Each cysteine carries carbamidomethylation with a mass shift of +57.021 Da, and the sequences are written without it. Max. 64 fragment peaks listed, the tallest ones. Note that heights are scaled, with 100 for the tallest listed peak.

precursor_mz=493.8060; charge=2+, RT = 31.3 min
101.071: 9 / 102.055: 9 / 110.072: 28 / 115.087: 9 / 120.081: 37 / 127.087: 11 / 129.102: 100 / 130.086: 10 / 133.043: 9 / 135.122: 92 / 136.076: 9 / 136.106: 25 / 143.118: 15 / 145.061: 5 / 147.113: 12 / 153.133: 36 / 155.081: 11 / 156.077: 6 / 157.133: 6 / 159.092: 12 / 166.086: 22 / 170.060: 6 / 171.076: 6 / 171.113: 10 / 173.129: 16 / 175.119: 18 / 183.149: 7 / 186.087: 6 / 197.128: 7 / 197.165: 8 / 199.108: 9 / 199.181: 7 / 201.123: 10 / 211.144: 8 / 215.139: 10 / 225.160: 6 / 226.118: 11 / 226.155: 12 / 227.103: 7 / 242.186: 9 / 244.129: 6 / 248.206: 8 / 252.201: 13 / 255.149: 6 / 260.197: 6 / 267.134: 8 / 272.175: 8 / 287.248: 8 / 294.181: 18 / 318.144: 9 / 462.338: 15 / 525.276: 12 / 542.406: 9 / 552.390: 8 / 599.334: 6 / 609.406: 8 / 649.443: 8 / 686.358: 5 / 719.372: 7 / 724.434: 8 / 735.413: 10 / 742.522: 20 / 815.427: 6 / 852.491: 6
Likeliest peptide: K[Label:13C(6)]QDFPLVK[Label:13C(6)] - almost certain
Mods: a heavy SILAC label on K1 and a heavy SILAC label on K8 | Elemental formula: C34[13C]12H75N11O12 | Monoisotopic mass: 985.5999 Da | Bond coverage: 6 of 7 | Organism: Mus musculus | Order taken from the database: P5-L6
Annotation: 135.122 -> y_1-H2O, 120.081 -> imm. F, 153.133 -> y_1, 136.106 -> y_1-NH3, 462.338 -> y_4, 252.201 -> y_2, 525.276 -> b_4, 735.413 -> b_6, 101.071 -> imm. Q, 724.434 -> y_6, 609.406 -> y_5, 852.491 -> y_7

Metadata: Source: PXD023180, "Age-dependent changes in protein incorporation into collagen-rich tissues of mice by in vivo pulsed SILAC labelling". Organism(s): Mus musculus. Sample details: treatment: pulsed SILAC heavy lysine diet. Digestion: trypsin. How were the ions fragmented? By HCD.